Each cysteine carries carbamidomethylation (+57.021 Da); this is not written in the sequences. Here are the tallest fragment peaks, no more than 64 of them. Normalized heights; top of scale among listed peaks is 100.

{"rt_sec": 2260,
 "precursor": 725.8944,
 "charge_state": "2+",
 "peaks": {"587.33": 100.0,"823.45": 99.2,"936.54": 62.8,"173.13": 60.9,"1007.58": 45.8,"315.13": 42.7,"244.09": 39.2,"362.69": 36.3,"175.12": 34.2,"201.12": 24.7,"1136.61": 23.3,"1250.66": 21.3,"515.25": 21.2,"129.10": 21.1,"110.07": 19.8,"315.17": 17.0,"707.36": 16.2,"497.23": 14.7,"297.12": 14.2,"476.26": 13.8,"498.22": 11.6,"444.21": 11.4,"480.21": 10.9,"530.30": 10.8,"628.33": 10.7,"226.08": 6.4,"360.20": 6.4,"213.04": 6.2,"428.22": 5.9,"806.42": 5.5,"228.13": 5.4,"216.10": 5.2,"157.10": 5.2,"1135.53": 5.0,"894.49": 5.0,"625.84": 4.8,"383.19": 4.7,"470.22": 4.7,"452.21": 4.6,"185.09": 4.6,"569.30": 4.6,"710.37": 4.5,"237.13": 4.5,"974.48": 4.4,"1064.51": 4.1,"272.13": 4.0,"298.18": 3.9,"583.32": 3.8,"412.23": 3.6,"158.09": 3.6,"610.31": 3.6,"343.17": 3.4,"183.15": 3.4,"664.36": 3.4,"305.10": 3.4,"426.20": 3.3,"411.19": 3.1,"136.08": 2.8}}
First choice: SLNEALVHGGIANR
Conf.: 65%
Alternative assignments: SLNEALVHGGLANR - 30%
These differ only by I and L, which have the same mass.
Precursor neutral mass: 1449.774 Da
Marked peaks (best match): y6 = 587.33 | y8 = 823.45 | y9 = 936.54 | a2 = 173.13 | y10 = 1007.58 | int(NEA) = 315.13 | int(NE) = 244.09 | y7²⁺ = 362.69 | y1 = 175.12 | b2 = 201.12 | y11 = 1136.61 | y12 = 1250.66 | b5 = 515.25 | imm. H = 110.07 | b3 = 315.17 | y7-NH3 = 707.36 | b5-H2O = 497.23 | int(NEA-H2O) = 297.12 | b5-NH3 = 498.22 | b4 = 444.21 | y5 = 530.30 | b6 = 628.33 | int(NE-H2O) = 226.08 | y3 = 360.20 | int(LNEA) = 428.22 | y8-NH3 = 806.42 | int(LN) = 228.13 | int(NE-CO) = 216.10 | y12²⁺ = 625.84 | b7-NH3 = 710.37 | int(VH) = 237.13 | y2-NH3 = 272.13 | y8²⁺ = 412.23 | y1-NH3 = 158.09 | b6-H2O = 610.31 | y3-NH3 = 343.17 | b4-H2O = 426.20

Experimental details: The biological source of the sample is Hyphomicrobium sp. MC8b. Conditions of this sample: strain: MC8b; material: cells; medium: mineral minimal medium; time: exponential phase; genome: PRJEB40967. The protein sample was treated with trypsin for digestion. Spectra were acquired on Q Exactive HF.